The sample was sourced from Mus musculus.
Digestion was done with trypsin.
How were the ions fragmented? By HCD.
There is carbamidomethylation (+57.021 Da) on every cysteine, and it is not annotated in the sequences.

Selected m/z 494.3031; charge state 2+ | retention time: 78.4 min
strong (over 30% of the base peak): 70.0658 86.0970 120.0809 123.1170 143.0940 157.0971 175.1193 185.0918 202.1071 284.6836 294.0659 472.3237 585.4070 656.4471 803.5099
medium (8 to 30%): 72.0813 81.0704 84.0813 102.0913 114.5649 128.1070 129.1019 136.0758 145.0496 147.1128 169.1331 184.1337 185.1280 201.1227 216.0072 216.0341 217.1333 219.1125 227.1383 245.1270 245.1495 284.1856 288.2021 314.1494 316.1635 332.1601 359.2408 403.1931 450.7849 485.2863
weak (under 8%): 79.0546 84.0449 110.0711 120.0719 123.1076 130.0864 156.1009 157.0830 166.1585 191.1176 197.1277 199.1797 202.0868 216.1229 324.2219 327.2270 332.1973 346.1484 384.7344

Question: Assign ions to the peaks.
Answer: 70.0658: immonium P, 86.0970: immonium L/I, 120.0809: immonium F, 157.0971: a2, 175.1193: y1, 185.0918: b2, 185.1280: AL internal, 191.1176: FA-28 internal, 217.1333: PF-28 internal, 219.1125: FA internal, 245.1270: PF internal, 288.2021: y2, 314.1494: b3-18, 316.1635: PFA internal, 332.1601: b3, 332.1973: FAL internal, 359.2408: y3, 403.1931: b4, 450.7849: y8^2, 472.3237: y4, 585.4070: y5, 656.4471: y6, 803.5099: y7

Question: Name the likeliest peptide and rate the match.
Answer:
- SPFALLALR	99%

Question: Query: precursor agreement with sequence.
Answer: Referenced to the computed m/z of 494.3029, the error is +0.3 ppm.